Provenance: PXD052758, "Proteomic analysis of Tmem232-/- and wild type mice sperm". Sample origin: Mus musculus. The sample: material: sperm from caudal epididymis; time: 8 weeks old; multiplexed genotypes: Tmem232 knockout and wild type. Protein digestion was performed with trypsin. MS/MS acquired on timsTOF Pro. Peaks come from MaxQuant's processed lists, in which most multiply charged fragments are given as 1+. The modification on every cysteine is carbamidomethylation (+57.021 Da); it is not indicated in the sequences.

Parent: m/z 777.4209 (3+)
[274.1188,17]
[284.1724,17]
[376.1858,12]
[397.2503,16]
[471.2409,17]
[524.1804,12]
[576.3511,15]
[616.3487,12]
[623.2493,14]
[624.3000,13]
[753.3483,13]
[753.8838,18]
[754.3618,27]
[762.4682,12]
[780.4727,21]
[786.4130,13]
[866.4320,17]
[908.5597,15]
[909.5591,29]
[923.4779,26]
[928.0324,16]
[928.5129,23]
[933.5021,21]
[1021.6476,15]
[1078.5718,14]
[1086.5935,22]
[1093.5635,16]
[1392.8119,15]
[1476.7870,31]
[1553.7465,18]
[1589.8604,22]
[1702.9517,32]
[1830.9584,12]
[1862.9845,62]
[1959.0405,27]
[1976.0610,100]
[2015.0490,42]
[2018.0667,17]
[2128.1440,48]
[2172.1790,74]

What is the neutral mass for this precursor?
2329.241 Da; that is (m/z − 1.00728) times 3.

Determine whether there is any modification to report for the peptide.
No.

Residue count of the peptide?
Residues: 20.

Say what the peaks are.
y2 at 284.1724; y3 at 397.2503; y8 at 908.5597; y10++ at 616.3487; y12 at 1476.7870; y13 at 1589.8604; y14 at 1702.9517; y15 at 1862.9845; y16 at 1976.0610; y18 at 2172.1790; y18++ at 1086.5935; y15-NH3++ at 923.4779; y16-NH3 at 1959.0405

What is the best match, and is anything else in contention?
ASPVLCLLMNHWELVGLIHK, 0.99

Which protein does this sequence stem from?
Ppnx protein (4930519F16Rik, Q8K3S1), residues 209 to 228; the same sequence is also encoded elsewhere (other genes: 1).

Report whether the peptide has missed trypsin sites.
None were missed.

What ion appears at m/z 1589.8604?
The identity of the m/z 1589.8604 peak is y13: the last 13 residues (LMNHWELVGLIHK), charge 1+.